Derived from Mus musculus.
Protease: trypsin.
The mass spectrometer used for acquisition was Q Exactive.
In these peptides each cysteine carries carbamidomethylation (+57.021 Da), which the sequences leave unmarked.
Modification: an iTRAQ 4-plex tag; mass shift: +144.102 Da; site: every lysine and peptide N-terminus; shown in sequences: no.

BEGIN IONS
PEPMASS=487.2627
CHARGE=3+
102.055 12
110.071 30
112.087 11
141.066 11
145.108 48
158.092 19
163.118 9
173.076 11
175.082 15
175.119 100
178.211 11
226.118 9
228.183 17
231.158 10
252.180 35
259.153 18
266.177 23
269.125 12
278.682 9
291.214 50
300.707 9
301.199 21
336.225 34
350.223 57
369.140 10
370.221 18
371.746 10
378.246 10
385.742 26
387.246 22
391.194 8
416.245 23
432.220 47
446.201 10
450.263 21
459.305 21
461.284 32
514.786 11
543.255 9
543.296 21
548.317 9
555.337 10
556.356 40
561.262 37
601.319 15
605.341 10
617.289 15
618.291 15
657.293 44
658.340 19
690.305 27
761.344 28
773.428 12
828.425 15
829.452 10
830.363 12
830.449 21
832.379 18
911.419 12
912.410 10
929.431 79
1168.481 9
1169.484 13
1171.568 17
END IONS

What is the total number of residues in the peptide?
The peptide is 11 residues long.

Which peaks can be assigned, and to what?
y1+ 175.119, y4+ 432.220, y5+ 561.262, y6+ 690.305, y7+ 761.344, y8+ 832.379, y9+ 929.431, y10++ 601.319, b1+ 259.153, b2++ 266.177, b4++ 350.223, b5++ 385.742, b6++ 450.263, b7++ 514.786, b8++ 543.296, y1-NH3+ 158.092, y5-H2O+ 543.255, y9-H2O+ 911.419, y9-NH3+ 912.410, a1+ 231.158, imm(E) 102.055, imm(R-NH3) 112.087, intact tag 145.108

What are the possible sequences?
NKPAAEEGAER
Estimated confidence: 99%
Could also be: nothing close

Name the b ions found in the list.
b1, b2, b4, b5, b6, b7 and b8.

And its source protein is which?
RIKEN cDNA 1700012A03 gene (1700012A03Rik, Q9DAF1), residues 53 to 63.

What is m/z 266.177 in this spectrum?
Ion: b2++. m/z: 266.177. Corresponds to the first 2 residues (NK), charge 2+.

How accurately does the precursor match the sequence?
Error -0.5 ppm vs. calculated m/z 487.2630.